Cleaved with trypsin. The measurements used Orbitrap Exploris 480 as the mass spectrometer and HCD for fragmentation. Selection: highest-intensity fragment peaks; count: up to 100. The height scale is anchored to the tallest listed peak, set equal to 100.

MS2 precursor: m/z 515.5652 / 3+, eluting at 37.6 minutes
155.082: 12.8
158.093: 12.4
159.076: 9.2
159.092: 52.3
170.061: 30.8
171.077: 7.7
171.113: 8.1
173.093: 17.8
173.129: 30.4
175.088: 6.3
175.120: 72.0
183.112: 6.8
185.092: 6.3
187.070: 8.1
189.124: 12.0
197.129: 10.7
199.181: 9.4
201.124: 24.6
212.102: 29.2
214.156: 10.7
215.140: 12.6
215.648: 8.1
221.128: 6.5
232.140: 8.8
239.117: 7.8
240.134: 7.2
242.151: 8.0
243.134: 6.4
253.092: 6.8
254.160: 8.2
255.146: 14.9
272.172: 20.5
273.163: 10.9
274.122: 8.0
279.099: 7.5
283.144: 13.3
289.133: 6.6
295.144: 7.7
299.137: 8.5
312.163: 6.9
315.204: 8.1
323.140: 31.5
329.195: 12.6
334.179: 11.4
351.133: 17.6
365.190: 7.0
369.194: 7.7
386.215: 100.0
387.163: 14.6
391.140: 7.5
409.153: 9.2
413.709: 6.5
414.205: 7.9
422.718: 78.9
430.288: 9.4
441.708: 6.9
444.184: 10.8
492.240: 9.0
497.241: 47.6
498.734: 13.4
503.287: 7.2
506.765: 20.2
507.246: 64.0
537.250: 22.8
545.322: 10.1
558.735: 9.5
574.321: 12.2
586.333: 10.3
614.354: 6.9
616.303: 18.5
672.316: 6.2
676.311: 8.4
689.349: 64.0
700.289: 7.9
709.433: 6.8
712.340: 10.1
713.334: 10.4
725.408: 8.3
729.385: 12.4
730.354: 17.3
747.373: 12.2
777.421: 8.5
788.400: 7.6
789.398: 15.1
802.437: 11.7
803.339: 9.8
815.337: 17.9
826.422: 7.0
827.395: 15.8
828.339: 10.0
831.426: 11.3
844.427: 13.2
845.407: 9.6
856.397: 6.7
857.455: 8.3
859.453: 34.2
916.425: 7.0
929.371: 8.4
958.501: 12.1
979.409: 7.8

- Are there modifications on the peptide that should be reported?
  Yes. Modification(s): carbamidomethylation on C2.

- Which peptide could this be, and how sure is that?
  - KC(+57.02)TFYDNTEGGPR (99%)

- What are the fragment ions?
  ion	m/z
y4	386.215
y1	175.120
y5-H2O	497.241
GGP internal	212.102
b4	537.250
y2	272.172
y6	616.303
b6	815.337
y7	730.354
y2-NH3	255.146
y3	329.195
y1-NH3	158.093
y7-NH3	713.334
y7-H2O	712.340
y8-NH3	828.339
C(+57.02)TF internal	409.153
b7	929.371
y2-H2O	254.160
y12-NH3++	700.289
y4-NH3	369.194
y3-NH3	312.163
b2	289.133